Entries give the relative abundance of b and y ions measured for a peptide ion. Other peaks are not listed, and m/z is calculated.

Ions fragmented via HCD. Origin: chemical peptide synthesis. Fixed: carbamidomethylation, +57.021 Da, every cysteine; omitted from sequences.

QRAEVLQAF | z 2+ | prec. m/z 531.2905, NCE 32
166.086	999	y1
237.123	368	y2
292.661	41	b5 2+
349.203	152	b6 2+
413.233	84	b7 2+
448.751	57	b8 2+
485.247	292	b4
584.315	933	b5
697.399	994	b6
825.458	783	b7
896.495	212	b8

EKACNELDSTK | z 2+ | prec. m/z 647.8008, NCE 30
147.113	177	y1
248.160	97	y2
258.145	75	b2
335.193	143	y3
450.219	127	y4
563.304	102	y5
583.280	392	y10 2+
692.346	107	y6
806.389	163	y7
966.420	166	y8
1037.457	999	y9

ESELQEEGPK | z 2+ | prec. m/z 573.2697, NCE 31
147.113	151	y1
217.082	291	b2
244.166	136	y2
301.187	391	y3
344.169	49	y6 2+
346.124	123	b3
400.711	157	y7 2+
430.230	234	y4
559.272	659	y5
687.331	999	y6
716.310	134	b6
800.415	642	y7
929.457	236	y8
1016.490	101	y9

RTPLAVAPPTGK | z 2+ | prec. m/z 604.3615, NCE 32
147.113	50	y1
204.134	174	y2
258.156	31	b2
305.182	16	y3
319.703	53	b6 2+
355.221	93	b7 2+
402.235	136	y4
403.748	43	b8 2+
452.274	8	b9 2+
468.293	24	b4
475.787	4	y10 2+
499.287	742	y5
539.330	106	b5
570.325	138	y6
638.398	286	b6
669.393	13	y7
709.436	999	b7
740.430	23	y8
806.488	45	b8
950.567	29	y10
1004.589	103	b10
1051.615	16	y11
1061.610	66	b11

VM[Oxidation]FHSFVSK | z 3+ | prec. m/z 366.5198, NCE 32
147.113	508	y1
234.145	999	y2
247.111	109	b2
266.123	25	b4 2+
333.213	325	y3
352.690	387	y6 2+
394.180	16	b3
426.224	88	y7 2+
480.282	154	y4
499.742	65	y8 2+
531.238	36	b4
567.314	402	y5
704.373	247	y6
765.339	101	b6
851.441	17	y7

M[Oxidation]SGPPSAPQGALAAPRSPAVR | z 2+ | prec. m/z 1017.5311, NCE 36
175.119	972	y1
235.075	283	b2
292.096	193	b3
389.149	189	b4
442.277	290	y4
529.309	299	y5
583.344	250	y12 2+
644.271	327	b7
695.899	984	y14 2+
731.418	359	y15 2+
782.463	289	y7
871.987	728	y18 2+
900.497	903	y19 2+
944.013	999	y20 2+
1108.659	209	y11
1390.791	527	y14

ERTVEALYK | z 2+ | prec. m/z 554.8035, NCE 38
147.113	569	y1
286.151	55	b2
308.158	23	b5 2+
310.176	450	y2
343.677	20	b6 2+
387.199	30	b3
400.219	5	b7 2+
423.260	34	y3
486.267	73	b4
490.282	27	y8 2+
494.297	37	y4
615.310	579	b5
623.340	25	y5
686.347	999	b6
722.408	10	y6
799.431	683	b7
823.456	19	y7
962.494	96	b8

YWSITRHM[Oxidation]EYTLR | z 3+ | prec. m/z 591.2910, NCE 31
175.119	59	y1
350.150	110	b2
437.182	19	b3
550.266	6	b4
552.314	27	y4
561.280	22	y8 2+
611.803	91	y9 2+
668.346	99	y10 2+
681.357	20	y5
711.862	999	y11 2+
804.901	169	y12 2+
807.415	12	b6
944.474	8	b7
965.451	16	y7

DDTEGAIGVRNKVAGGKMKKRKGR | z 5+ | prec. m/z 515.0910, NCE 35
175.119	99	y1
231.061	705	b2
232.140	33	y2
322.719	9	y5 2+
332.109	115	b3
344.559	6	y8 3+
360.235	32	y3
363.566	18	y9 3+
382.573	67	y10 3+
386.767	20	y6 2+
406.252	157	y11 3+
439.275	187	y12 3+
452.287	74	y7 2+
461.151	7	b4
516.335	35	y8 2+
516.336	35	y4
519.988	10	y14 3+
544.845	73	y9 2+
572.021	73	y15 3+
573.356	397	y10 2+
605.044	60	y16 3+
608.875	999	y11 2+
624.051	816	y17 3+
658.409	177	y12 2+
661.746	356	y18 3+
685.425	139	y19 3+
704.432	807	y20 3+
747.446	148	y21 3+
779.478	14	y14 2+

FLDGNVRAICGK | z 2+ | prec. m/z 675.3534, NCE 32
147.113	136	y1
204.134	247	y2
261.160	204	b2
364.165	380	y3
376.187	66	b3
437.233	29	b8 2+
477.249	46	y4
487.764	537	y9 2+
545.277	310	y10 2+
547.251	14	b5
548.286	64	y5
601.819	313	y11 2+
646.320	19	b6
704.387	127	y6
802.421	44	b7
803.456	100	y7
873.458	73	b8
917.499	75	y8
974.520	368	y9
986.542	213	b9
1089.547	999	y10
1146.572	94	b10
1202.631	104	y11
1203.594	122	b11

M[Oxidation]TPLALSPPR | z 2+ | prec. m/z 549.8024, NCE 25
175.119	13	y1
249.090	529	b2
272.172	13	y2
346.143	7	b3
369.224	238	y3
377.235	3	y7 2+
425.761	999	y8 2+
456.257	310	y4
459.227	47	b4
476.285	17	y9 2+
530.264	59	b5
569.341	227	y5
640.378	260	y6
643.348	37	b6
730.380	30	b7
753.462	66	y7
827.433	1	b8
850.515	846	y8
924.486	2	b9
951.562	18	y9